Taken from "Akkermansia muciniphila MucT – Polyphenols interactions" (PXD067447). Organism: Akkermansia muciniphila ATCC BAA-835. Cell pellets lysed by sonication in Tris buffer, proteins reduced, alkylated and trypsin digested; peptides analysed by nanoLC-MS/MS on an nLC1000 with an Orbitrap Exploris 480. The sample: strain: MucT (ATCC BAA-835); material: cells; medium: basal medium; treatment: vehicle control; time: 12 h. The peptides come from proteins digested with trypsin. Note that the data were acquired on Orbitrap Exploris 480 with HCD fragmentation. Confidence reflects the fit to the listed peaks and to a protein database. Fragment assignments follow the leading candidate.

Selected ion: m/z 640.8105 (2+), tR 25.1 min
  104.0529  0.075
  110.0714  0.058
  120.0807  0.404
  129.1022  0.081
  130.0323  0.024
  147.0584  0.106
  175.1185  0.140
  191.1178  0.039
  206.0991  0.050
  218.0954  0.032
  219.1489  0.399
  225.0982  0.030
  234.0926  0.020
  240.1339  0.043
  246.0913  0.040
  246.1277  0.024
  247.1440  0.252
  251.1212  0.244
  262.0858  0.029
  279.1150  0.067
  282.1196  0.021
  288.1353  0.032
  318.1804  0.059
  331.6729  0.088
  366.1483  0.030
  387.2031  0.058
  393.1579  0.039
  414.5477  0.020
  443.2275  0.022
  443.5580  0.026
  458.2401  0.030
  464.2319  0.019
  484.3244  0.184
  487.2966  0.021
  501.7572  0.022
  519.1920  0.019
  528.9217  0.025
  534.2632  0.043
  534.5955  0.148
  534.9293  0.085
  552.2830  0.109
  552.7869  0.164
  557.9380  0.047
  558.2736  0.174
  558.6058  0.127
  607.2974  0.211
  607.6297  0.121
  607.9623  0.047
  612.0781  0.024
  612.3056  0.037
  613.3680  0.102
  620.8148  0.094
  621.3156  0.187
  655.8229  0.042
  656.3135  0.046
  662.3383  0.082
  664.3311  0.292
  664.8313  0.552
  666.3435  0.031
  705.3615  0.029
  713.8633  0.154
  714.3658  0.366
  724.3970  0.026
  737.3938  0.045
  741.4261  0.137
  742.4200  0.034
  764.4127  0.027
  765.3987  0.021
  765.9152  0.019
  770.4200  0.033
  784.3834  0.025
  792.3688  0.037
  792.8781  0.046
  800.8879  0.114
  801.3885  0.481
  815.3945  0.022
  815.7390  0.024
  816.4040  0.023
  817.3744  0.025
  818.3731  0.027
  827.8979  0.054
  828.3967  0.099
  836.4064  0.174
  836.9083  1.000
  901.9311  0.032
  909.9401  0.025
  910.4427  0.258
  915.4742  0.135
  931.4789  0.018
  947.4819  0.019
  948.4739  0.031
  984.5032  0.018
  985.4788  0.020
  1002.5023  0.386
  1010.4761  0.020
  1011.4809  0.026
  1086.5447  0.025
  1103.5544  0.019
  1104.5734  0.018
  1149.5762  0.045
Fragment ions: 175.1185 is y1 +R | 484.3244 is y4 +PLV | 613.3680 is y5 +E | 741.4261 is y6 +Q | 915.4742 is y7 +C[Propionamide] | 458.2401 is y7²⁺ | 1002.5023 is y8 +S | 501.7572 is y8²⁺ | 1149.5762 is y9 +F | 279.1150 is b2 +MF | 366.1483 is b3 +S | 724.3970 is y6-NH3 | 984.5032 is y8-H2O | 985.4788 is y8-NH3 | 251.1212 is a2 | 104.0529 is Imm-M | 120.0807 is Imm-F
Best match: MFSC[Propionamide]QEPLVR, fairly high
Modified residues: propionamide on C4
Matched intensity: 21%
Backbone bonds with an ion: 7 of 9
Protein: Endoribonuclease YbeY (ybeY, B2UMF7)
Position in protein: 137-146
Measured neutral mass: 1279.606 Da
Order not shown by the fragments: P7-V9